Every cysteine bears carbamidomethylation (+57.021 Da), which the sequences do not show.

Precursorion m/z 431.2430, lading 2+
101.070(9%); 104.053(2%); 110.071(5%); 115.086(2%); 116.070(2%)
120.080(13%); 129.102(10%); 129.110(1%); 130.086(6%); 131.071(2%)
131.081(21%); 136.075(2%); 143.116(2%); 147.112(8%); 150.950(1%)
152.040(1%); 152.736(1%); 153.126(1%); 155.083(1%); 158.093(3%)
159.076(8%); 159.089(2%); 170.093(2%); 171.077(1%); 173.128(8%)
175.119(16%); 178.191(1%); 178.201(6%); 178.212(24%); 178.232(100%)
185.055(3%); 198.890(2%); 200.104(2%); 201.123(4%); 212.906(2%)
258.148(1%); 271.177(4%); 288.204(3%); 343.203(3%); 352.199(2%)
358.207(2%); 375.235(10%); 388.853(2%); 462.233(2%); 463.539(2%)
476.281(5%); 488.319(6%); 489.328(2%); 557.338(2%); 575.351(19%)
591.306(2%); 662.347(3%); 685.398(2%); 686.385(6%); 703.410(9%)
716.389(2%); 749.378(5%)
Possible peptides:
  SAQSLSLR - 99%
Modified residues: none
Elemental formula: C35H64N12O13
Monoisotopic mass: 860.4716 Da
Error: -0.2 ppm
Explained intensity: 34%
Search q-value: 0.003
Observed mass: 860.471 Da
Termini: one end was not made by the enzyme
Stretches of unproven order: S1-A2
Labelled peaks: {"101.070": "immonium Q", "131.081": "a2", "158.093": "y1-NH3", "159.076": "b2", "175.119": "y1", "271.177": "y2-NH3", "288.204": "y2", "343.203": "y6-H2O++", "358.207": "y3-NH3", "375.235": "y3", "488.319": "y4", "557.338": "y5-H2O", "575.351": "y5", "685.398": "y6-H2O", "686.385": "y6-NH3", "703.410": "y6"}

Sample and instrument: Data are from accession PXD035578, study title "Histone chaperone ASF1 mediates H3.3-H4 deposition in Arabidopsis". The sample was prepared from Arabidopsis thaliana. Experimental condition: strain: Col-0; method: IP-MS, 140 min gradient, Orbitrap. The protease here was trypsin. Precursor fragmentation: HCD.